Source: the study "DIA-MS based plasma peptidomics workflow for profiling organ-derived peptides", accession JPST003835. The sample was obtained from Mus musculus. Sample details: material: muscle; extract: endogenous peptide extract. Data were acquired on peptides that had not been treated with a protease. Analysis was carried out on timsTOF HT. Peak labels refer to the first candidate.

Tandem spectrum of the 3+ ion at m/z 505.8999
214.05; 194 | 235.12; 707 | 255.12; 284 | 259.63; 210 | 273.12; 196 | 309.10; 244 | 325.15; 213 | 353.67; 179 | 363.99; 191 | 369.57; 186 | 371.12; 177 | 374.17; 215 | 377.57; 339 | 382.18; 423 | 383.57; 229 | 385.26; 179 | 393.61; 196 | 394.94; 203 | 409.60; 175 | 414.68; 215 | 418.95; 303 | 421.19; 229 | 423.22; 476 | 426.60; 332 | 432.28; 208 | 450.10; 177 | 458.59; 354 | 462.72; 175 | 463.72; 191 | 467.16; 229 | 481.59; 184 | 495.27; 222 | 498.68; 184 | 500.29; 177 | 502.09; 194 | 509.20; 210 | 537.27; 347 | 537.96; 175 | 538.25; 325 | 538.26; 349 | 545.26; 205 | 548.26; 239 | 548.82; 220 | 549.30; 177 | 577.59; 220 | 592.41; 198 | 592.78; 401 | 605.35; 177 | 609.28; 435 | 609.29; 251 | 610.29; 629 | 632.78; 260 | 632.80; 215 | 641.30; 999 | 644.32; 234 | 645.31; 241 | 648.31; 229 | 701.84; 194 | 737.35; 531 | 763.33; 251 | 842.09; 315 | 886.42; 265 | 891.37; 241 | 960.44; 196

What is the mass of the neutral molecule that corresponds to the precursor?
Neutral mass = 3 × (m/z − 1.00728) = 1514.678 Da.

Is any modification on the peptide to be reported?
No modifications to list.

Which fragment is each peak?
423.22 is y3 +EKF | 538.25 is y4 +D | 609.28 is y5 +A | 737.35 is y6 +Q | 592.78 is y9^2+ +HFY | 641.30 is y10^2+ +P | 235.12 is b4^2+ | 632.78 is y10-17^2+ | 960.44 is b8-18 | 382.18 is int(FPH)

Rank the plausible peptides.
SFPHFYQADEKF
Reliability: 0.99